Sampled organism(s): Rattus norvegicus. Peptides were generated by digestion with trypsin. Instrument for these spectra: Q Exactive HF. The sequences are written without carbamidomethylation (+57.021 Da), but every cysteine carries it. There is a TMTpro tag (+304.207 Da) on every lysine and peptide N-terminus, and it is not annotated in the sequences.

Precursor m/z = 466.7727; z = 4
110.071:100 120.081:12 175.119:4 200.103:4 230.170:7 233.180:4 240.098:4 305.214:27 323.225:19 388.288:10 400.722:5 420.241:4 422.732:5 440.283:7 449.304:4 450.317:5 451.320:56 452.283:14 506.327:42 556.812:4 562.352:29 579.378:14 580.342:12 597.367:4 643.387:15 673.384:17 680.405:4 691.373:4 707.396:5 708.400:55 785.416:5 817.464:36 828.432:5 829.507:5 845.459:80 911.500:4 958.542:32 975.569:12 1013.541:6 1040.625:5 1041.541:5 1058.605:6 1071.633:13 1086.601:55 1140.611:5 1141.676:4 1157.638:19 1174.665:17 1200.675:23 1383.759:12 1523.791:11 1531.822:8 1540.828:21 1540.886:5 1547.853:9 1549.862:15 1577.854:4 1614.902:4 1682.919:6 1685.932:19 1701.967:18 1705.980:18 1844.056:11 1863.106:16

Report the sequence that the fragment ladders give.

From precursor m/z 466.7727 and charge 4+, the neutral mass comes to 1863.062 Da.

Start at 1.007 (a proton) and follow the b series from the N-terminus:
b1 452.283: +451.276 = F with the terminal +304.21
b2 580.342: +128.059 = Q
b3 708.400: +128.058 = Q
b4 845.459: +137.059 = H
b5 958.542: +113.083 = L/I
b6 1086.601: +128.059 = Q
b7 1157.638: +71.037 = A
Remainder from the last b ion to MH+ minus water: 688.42 = residues not identified by this step

Sequence with mass gaps: FQQHLQA[688.42 Da]. Any L could be I.

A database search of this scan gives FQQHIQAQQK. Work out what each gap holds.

688.42 = QQK(+304.21) (calculated 688.419)
The peptide's calculated mass is 1863.061 Da.

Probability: 99%
Assigned peaks:
mz,ion
110.071,immonium H
120.081,immonium F
200.103,internal QA
305.214,whole tag
451.320,y1
452.283,b1
562.352,y2-NH3
579.378,y2
580.342,b2
680.405,a3
691.373,b3-NH3
708.400,b3
817.464,a4
828.432,b4-NH3
845.459,b4
958.542,b5
1058.605,a6
1086.601,b6
1140.611,b7-NH3
1157.638,b7